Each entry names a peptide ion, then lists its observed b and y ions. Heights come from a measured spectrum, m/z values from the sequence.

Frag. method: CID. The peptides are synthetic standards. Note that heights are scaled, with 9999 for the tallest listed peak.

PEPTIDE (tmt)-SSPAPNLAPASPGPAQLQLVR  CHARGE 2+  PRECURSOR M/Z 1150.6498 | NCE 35
404.234 : 700 "b2"
515.330 : 100 "y4"
572.324 : 1700 "b4"
628.414 : 200 "y5"
756.473 : 200 "y6"
783.420 : 1300 "b6"
864.991 : 200 "y17(2+)"
896.504 : 2800 "b7"
924.562 : 400 "y8"
949.036 : 500 "y19(2+)"
967.541 : 5097 "b8"
981.584 : 300 "y9"
992.552 : 300 "y20(2+)"
1064.594 : 100 "b9"
1078.637 : 3601 "y10"
1135.631 : 500 "b10"
1165.669 : 1100 "y11"
1222.663 : 1200 "b11"
1236.706 : 400 "y12"
1333.759 : 9999 "y13"
1376.737 : 100 "b13"
1404.796 : 2400 "y14"
1517.880 : 600 "y15"
1631.923 : 200 "y16"
1728.976 : 2099 "y17"
1800.013 : 100 "y18"
1897.065 : 800 "y19"
1984.097 : 200 "y20"

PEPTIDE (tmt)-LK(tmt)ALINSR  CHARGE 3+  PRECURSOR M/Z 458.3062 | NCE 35
131.579 : 800 "y2(2+)"
175.119 : 1800 "y1"
188.601 : 500 "y3(2+)"
245.143 : 500 "y4(2+)"
262.151 : 500 "y2"
301.685 : 100 "y5(2+)"
337.203 : 1500 "y6(2+)"
343.254 : 1999 "b1"
350.760 : 2600 "b2(2+)"
376.194 : 5800 "y3"
386.278 : 5000 "b3(2+)"
442.820 : 9999 "b4(2+)"
489.278 : 4599 "y4"
499.362 : 7499 "b5(2+)"
515.832 : 3200 "y7(2+)"
556.384 : 5800 "b6(2+)"
599.900 : 6699 "b7(2+)"
602.362 : 1200 "y5"
673.399 : 1999 "y6"
884.633 : 300 "b4"
997.717 : 200 "b5"

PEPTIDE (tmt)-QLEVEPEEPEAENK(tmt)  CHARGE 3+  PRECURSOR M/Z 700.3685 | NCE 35
345.703 : 300 "y4(2+)"
358.229 : 300 "b1"
376.276 : 1800 "y1"
458.750 : 9999 "y6(2+)"
471.313 : 300 "b2"
490.319 : 3601 "y2"
523.272 : 900 "y7(2+)"
587.793 : 500 "y8(2+)"
600.355 : 2500 "b3"
619.361 : 2800 "y3"
636.319 : 7001 "y9(2+)"
690.398 : 1400 "y4"
750.375 : 100 "y11(2+)"
814.896 : 200 "y12(2+)"
819.441 : 400 "y5"
828.466 : 8500 "b5"
871.438 : 300 "y13(2+)"
916.494 : 3501 "y6"
925.519 : 100 "b6"
1045.536 : 200 "y7"
1054.562 : 1100 "b7"
1174.579 : 100 "y8"
1183.604 : 6498 "b8"
1271.632 : 200 "y9"

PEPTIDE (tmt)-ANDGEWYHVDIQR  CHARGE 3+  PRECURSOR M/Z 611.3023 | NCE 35
175.119 : 200 "y1"
301.207 : 1500 "b1"
303.178 : 600 "y2"
384.212 : 7001 "y6(2+)"
415.250 : 400 "b2"
416.262 : 5800 "y3"
465.743 : 2400 "y7(2+)"
530.277 : 5200 "b3"
531.289 : 8398 "y4"
558.783 : 3401 "y8(2+)"
587.299 : 3501 "b4"
601.775 : 9198 "b8(2+)"
623.304 : 300 "y9(2+)"
630.357 : 8398 "y5"
651.815 : 7597 "y10(2+)"
708.823 : 8500 "b10(2+)"
716.341 : 9901 "b5"
765.365 : 1800 "b11(2+)"
766.350 : 800 "y12(2+)"
767.416 : 9999 "y6"
829.394 : 2600 "b12(2+)"
902.421 : 6000 "b6"
930.479 : 2199 "y7"
1065.484 : 7099 "b7"
1116.558 : 200 "y8"
1301.611 : 100 "b9"

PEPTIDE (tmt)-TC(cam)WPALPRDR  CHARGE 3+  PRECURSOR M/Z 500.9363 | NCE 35
175.119 : 1600 "y1"
272.154 : 700 "y4(2+)"
290.146 : 300 "y2"
328.696 : 400 "y5(2+)"
331.218 : 400 "b1"
364.214 : 100 "y6(2+)"
412.741 : 1200 "y7(2+)"
446.247 : 200 "y3"
491.249 : 2099 "b2"
505.780 : 100 "y8(2+)"
543.300 : 1100 "y4"
585.795 : 800 "y9(2+)"
606.331 : 500 "b8(2+)"
656.384 : 400 "y5"
663.845 : 9999 "b9(2+)"
677.328 : 1999 "b3"
727.421 : 200 "y6"
824.474 : 200 "y7"
845.418 : 1400 "b5"
958.502 : 300 "b6"

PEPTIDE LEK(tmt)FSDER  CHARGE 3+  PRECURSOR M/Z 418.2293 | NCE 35
152.584 : 100 "y2(2+)"
175.119 : 500 "y1"
243.134 : 1400 "b2"
300.700 : 2600 "b3(2+)"
304.162 : 1100 "y2"
327.148 : 400 "y5(2+)"
374.234 : 1500 "b4(2+)"
475.263 : 1500 "b6(2+)"
506.221 : 9999 "y4"
539.785 : 700 "b7(2+)"
570.298 : 900 "y7(2+)"
600.392 : 500 "b3"
653.289 : 1000 "y5"

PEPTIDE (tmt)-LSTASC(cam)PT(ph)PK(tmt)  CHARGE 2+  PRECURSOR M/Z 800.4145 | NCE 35
376.276 : 200 "y1"
473.328 : 2400 "y2"
602.371 : 100 "b4"
689.403 : 100 "b5"
751.395 : 9999 "y4"
849.434 : 500 "b6"

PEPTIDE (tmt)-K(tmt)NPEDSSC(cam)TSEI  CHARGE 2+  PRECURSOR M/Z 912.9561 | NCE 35
565.316 : 1123 "b6(2+)"
587.428 : 2246 "b1"
609.255 : 1573 "y5"
688.848 : 3370 "b8(2+)"
701.471 : 3708 "b2"
739.372 : 3033 "b9(2+)"
783.319 : 5279 "y7"
798.524 : 225 "b3"
847.409 : 9999 "b11(2+)"
898.346 : 112 "y8"
927.566 : 1123 "b4"
1042.593 : 7191 "b5"
1124.441 : 1235 "y10"
1129.625 : 786 "b6"
1216.657 : 899 "b7"
1238.484 : 337 "y11"
1376.688 : 225 "b8"
1477.736 : 112 "b9"

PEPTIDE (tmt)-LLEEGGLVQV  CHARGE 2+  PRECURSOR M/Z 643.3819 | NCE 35
246.145 : 2454 "y2"
343.254 : 189 "b1"
345.213 : 943 "y3"
456.338 : 378 "b2"
515.319 : 189 "y5"
572.340 : 566 "y6"
585.381 : 3020 "b3"
701.383 : 189 "y7"
714.424 : 566 "b4"
771.445 : 189 "b5"
828.466 : 943 "b6"
941.551 : 6419 "b7"
943.509 : 189 "y9"
1040.619 : 9999 "b8"

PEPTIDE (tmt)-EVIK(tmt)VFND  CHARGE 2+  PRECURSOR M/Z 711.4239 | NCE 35
248.088 : 200 "y2"
359.213 : 2800 "b1"
395.156 : 100 "y3"
458.281 : 2199 "b2"
464.815 : 5297 "b4(2+)"
514.349 : 6298 "b5(2+)"
571.365 : 1800 "b3"
587.884 : 6498 "b6(2+)"
644.905 : 9999 "b7(2+)"
851.482 : 2500 "y5"
928.623 : 600 "b4"
964.567 : 2500 "y6"
1027.692 : 500 "b5"
1063.635 : 2400 "y7"
1174.760 : 300 "b6"

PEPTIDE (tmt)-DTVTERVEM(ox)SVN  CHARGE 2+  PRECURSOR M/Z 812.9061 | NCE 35
345.197 : 3332 "b1"
466.197 : 666 "y4"
515.790 : 666 "b7(2+)"
545.313 : 1333 "b3"
580.311 : 3332 "b8(2+)"
653.829 : 1333 "b9(2+)"
697.345 : 4665 "b10(2+)"
746.879 : 9999 "b11(2+)"
775.404 : 2666 "b5"
850.409 : 1333 "y7"
1159.616 : 1333 "b8"
1280.615 : 1999 "y11"

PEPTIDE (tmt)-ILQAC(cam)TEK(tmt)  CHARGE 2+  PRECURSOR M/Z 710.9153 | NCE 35
343.254 : 4499 "b1"
376.276 : 6000 "y1"
456.338 : 4299 "b2"
505.318 : 2199 "y2"
539.792 : 100 "y7(2+)"
584.397 : 5898 "b3"
606.366 : 1800 "y3"
655.434 : 2800 "b4"
766.397 : 3401 "y4"
815.465 : 1300 "b5"
837.434 : 7001 "y5"
916.512 : 1600 "b6"
965.492 : 4899 "y6"
1045.555 : 4799 "b7"
1078.576 : 9999 "y7"

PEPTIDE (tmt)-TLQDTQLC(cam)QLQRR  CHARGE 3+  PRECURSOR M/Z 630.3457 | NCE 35
230.143 : 600 "y3(2+)"
286.685 : 100 "y4(2+)"
331.220 : 200 "y2"
430.730 : 100 "y6(2+)"
444.302 : 500 "b2"
459.279 : 200 "y3"
487.272 : 500 "y7(2+)"
551.301 : 700 "y8(2+)"
572.363 : 900 "y4"
601.825 : 9999 "y9(2+)"
659.338 : 500 "y10(2+)"
687.387 : 4599 "b4"
700.421 : 300 "y5"
723.368 : 200 "y11(2+)"
779.910 : 700 "y12(2+)"
788.435 : 700 "b5"
857.959 : 1400 "b12(2+)"
860.452 : 100 "y6"
916.494 : 900 "b6"
973.536 : 100 "y7"
1029.578 : 500 "b7"
1101.595 : 200 "y8"
1189.608 : 100 "b8"